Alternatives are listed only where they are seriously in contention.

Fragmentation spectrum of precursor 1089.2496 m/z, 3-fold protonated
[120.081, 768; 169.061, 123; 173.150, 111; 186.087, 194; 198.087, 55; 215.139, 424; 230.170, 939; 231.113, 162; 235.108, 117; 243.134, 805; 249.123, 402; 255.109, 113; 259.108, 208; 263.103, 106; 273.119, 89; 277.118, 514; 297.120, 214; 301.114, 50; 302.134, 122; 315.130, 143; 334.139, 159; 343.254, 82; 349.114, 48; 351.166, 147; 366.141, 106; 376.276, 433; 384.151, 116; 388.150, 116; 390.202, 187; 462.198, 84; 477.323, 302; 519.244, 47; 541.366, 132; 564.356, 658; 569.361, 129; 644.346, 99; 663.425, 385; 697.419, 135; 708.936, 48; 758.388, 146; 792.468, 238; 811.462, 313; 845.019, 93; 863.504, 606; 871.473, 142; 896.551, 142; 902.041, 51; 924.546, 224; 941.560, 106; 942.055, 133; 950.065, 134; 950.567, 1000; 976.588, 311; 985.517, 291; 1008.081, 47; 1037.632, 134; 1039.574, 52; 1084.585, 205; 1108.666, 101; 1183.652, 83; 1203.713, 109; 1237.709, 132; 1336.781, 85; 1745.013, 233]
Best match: IEFEGQSVDFVDPNK(tmt)QNLIAEVSTK(tmt) 99%
Chemical formula: C140[13C]8H235N33[15N]2O47
Calculated mass: 3264.7284 Da
Bond coverage: 15 of 24
Protein match: Carbamoyl-phosphate synthase [ammonia], mitochondrial (Cps1, Q8C196)
Location: 183-207
Protein's organism: Mus musculus
Precursor neutral mass: 3264.727 Da
Residues the ladder does not order: I1-E2, G5-V11, K15-Q16, N17-L18
Assigned peaks: 950.567 (y13^2), 230.170 (cleaved tag), 243.134 (b2), 120.081 (imm F), 564.356 (y3), 863.504 (y6), 277.118 (internal-EF), 376.276 (y1), 215.139 (a2), 249.123 (internal-EF-28), 663.425 (y4), 811.462 (internal-PNK(tmt)QN), 976.588 (y7), 477.323 (y2), 792.468 (y5), 924.546 (internal-PNK(tmt)QNL), 297.120 (internal-EGQ-18), 259.108 (internal-EF-18), 186.087 (internal-GQ), 390.202 (b3), 334.139 (internal-FEG), 315.130 (internal-EGQ), 697.419 (internal-PNK(tmt)Q), 942.055 (y13-17^2), 569.361 (internal-PNK(tmt)), 302.134 (internal-SVD), 235.108 (internal-DF-28), 255.109 (internal-GQS-18), 1203.713 (y9), 263.103 (internal-DF), 941.560 (y13-18^2), 845.019 (y11^2), 273.119 (internal-GQS), 462.198 (internal-FEGQ), 902.041 (y12^2), 519.244 (b4), 1008.081 (y14^2)

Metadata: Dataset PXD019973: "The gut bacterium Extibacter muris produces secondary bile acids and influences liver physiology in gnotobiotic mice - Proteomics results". Biological source: Mus musculus. Experimental condition: material: liver. The protein sample was treated with trypsin for digestion. Measured on Q Exactive HF.